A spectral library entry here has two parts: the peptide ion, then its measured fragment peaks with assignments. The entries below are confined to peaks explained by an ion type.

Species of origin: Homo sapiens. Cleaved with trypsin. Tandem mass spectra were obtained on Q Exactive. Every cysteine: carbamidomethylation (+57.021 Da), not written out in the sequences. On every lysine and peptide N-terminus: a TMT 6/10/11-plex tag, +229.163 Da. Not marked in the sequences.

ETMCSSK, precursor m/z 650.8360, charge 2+
104.0528  2 "Imm-M",
133.0430  3 "Imm-C(cam)",
230.1705  100 "intact tag",
331.2183  29 "a(1)",
359.2135  37 "b(1)",
376.2763  19 "y(1)",
432.2661  11 "a(2)",
442.2512  2 "b(2)-H2O",
460.2616  31 "b(2)",
463.3087  14 "y(2)",
550.3416  16 "y(3)",
563.3080  9 "a(3)",
591.3035  12 "b(3)",
641.8316  2 "precursor-H2O(2+)",
710.3726  16 "y(4)",
723.3395  16 "a(4)",
751.3347  14 "b(4)",
810.3709  7 "a(5)",
820.3566  3 "b(5)-H2O",
838.3677  6 "b(5)",
841.4161  9 "y(5)",
925.4009  4 "b(6)",
942.4632  14 "y(6)"
Reliability: 99%

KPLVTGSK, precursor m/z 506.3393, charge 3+
183.1494  13 "PL-CO internal",
211.1441  11 "PL internal",
230.1703  100 "intact tag",
310.2122  3 "PLV internal",
376.2757  11 "y(1)",
463.3079  7 "y(2)",
520.3290  20 "y(3)",
559.4335  41 "a(1)",
587.4281  30 "b(1)",
603.3665  2 "y(4)-H2O",
621.3768  32 "y(4)",
684.4807  8 "b(2)",
720.4448  13 "y(5)",
769.5704  33 "a(3)",
797.5649  21 "b(3)",
833.5293  4 "y(6)",
868.6388  11 "a(4)",
896.6332  7 "b(4)",
930.5823  24 "y(7)",
997.6795  3 "b(5)"
Reliability: 99%